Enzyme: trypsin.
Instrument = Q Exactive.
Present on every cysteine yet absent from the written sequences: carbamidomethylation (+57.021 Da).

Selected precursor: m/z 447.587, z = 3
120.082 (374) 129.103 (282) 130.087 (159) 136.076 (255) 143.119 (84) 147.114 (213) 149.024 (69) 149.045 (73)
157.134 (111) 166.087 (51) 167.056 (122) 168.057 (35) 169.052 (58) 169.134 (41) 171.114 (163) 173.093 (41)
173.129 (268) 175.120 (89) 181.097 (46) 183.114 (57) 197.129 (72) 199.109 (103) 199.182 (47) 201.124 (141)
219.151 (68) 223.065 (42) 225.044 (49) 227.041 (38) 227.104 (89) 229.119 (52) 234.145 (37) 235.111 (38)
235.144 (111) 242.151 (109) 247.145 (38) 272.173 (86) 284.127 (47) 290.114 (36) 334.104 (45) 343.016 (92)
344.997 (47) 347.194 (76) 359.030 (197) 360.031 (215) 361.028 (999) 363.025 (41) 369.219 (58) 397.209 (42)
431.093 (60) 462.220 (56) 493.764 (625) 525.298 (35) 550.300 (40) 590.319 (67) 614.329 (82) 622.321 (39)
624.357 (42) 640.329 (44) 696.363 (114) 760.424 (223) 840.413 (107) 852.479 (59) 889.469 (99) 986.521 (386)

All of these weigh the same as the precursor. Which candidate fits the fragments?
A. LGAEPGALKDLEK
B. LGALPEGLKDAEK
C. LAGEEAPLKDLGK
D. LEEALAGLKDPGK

Answer: B
b and y ions matched: 5 for A, 12 for B, 4 for C and 2 for D.

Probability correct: 99%
Fragment ions:
147.114  y1
347.194  y3
462.220  y4
590.319  y5
760.424  y7
889.469  y8
986.521  y9
493.764  y9^2
550.300  y10^2
614.329  y12^2
171.114  b2
242.151  b3
129.103  y1-H2O
130.087  y1-NH3
143.119  a2
284.127  internal PEG
397.209  internal LPEG
640.329  internal PEGLKD